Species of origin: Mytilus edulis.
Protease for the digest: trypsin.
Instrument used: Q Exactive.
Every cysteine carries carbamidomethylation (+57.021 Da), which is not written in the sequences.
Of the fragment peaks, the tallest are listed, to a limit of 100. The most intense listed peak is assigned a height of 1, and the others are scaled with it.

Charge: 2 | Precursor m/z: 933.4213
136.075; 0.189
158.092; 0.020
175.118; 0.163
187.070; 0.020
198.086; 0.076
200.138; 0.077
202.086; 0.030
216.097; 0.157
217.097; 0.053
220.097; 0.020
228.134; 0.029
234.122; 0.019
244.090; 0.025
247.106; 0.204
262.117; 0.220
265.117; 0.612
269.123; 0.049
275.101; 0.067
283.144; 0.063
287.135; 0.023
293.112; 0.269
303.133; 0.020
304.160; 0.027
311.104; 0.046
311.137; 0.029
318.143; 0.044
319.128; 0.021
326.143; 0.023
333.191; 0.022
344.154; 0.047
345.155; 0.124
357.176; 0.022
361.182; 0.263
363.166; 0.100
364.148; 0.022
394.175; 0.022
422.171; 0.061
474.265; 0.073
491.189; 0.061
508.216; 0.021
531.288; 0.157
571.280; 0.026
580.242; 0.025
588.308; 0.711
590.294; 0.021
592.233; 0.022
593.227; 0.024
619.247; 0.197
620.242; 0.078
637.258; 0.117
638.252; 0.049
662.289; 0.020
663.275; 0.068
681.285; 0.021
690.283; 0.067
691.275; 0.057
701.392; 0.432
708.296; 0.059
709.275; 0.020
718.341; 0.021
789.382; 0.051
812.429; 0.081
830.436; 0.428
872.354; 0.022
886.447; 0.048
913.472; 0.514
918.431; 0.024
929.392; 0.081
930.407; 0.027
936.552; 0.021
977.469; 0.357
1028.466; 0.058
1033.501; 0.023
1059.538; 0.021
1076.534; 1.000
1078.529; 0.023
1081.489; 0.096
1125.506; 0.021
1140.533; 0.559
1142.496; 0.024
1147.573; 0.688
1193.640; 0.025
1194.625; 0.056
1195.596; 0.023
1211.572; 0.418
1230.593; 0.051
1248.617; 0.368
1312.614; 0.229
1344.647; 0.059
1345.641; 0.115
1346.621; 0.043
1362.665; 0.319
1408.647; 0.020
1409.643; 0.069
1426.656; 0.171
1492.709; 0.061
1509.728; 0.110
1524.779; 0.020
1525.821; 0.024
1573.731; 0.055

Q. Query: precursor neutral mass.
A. It is 1864.828 Da, since (m/z − 1.00728) × 2 gives that value.

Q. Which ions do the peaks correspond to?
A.
- 136.075: imm(Y)
- 158.092: y1-NH3
- 175.118: y1
- 187.070: int GE
- 198.086: int NT-H2O
- 216.097: int NT
- 228.134: int LGG
- 234.122: int FN-CO
- 262.117: int FN
- 265.117: a2
- 275.101: b2-H2O
- 283.144: int YF-CO
- 287.135: y2-NH3
- 293.112: b2
- 304.160: y2
- 311.104: int YM(+15.99)
- 311.137: int YF
- 344.154: y3-NH3
- 345.155: int FNT-H2O
- 357.176: int ELGG
- 361.182: y3
- 363.166: int FNT
- 422.171: b3-H2O
- 474.265: y4
- 531.288: y5
- 571.280: y6-NH3
- 588.308: y6
- 637.258: b5-H2O
- 638.252: b5-NH3
- 701.392: y7
- 708.296: b6-H2O
- 709.275: b6-NH3
- 812.429: y8-H2O
- 830.436: y8
- 872.354: b7-NH3
- 913.472: y9-CH4SO
- 977.469: y9
- 1076.534: y10-CH4SO
- 1140.533: y10
- 1147.573: y11-CH4SO
- 1211.572: y11
- 1248.617: y12-CH4SO
- 1312.614: y12
- 1362.665: y13-CH4SO
- 1408.647: y13-H2O
- 1409.643: y13-NH3
- 1426.656: y13
- 1509.728: y14-CH4SO
- 1573.731: y14

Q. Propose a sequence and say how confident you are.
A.
- EYFNTAYM(+15.99)ELGGLGER - secure, 99%

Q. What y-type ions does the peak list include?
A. y1, y2, y3, y4, y5, y6, y7, y8, y9, y10, y11, y12, y13 and y14.

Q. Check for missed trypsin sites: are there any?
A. No.

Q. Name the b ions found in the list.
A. b2.

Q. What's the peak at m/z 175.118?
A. The peak at m/z 175.118 is y1: the last residue (R), charge 1+.